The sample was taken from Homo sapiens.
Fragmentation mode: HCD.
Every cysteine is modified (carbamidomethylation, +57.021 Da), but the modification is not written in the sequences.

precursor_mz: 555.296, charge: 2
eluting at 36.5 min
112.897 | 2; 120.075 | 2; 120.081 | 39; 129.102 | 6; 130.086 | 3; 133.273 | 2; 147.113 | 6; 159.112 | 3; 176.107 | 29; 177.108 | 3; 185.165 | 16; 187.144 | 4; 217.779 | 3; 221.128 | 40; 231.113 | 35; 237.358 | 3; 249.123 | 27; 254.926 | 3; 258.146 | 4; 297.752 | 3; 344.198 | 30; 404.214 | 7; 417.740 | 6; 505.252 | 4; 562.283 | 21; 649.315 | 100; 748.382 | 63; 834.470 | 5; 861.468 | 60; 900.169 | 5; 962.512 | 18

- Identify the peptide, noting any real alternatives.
    FTLVSGTGAEK, 0.99

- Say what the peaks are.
  649.315 (y7); 748.382 (y8); 861.468 (y9); 221.128 (a2); 120.081 (F immonium); 231.113 (b2-H2O); 344.198 (b3-H2O); 249.123 (b2); 562.283 (y6); 962.512 (y10); 404.214 (y4); 147.113 (y1); 129.102 (y1-H2O); 258.146 (y2-H2O); 130.086 (y1-NH3)